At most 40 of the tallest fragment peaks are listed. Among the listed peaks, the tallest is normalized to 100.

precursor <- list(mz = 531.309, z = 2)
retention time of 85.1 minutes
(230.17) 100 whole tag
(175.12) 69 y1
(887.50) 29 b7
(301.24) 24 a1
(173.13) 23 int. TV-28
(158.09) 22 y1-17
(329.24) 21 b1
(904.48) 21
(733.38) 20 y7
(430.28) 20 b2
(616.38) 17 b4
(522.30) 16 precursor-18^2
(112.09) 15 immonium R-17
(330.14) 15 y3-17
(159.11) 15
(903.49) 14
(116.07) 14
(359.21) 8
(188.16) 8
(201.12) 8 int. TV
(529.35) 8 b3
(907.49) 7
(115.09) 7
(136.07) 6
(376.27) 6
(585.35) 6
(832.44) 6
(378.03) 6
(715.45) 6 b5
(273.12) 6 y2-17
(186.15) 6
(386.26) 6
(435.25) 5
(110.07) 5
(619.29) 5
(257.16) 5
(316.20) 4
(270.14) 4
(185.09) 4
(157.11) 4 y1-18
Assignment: (tmt)-VTVSVGDR (98%)
Modified residues: a TMT 6/10/11-plex tag on the N-terminus; Calculated mass: 1060.6080 Da; Intensity explained: 71%

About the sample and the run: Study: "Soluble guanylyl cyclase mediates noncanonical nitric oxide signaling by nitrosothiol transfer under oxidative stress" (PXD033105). The study covers Mus musculus and Rattus norvegicus. The digestion used trypsin. Measured on Q Exactive HF.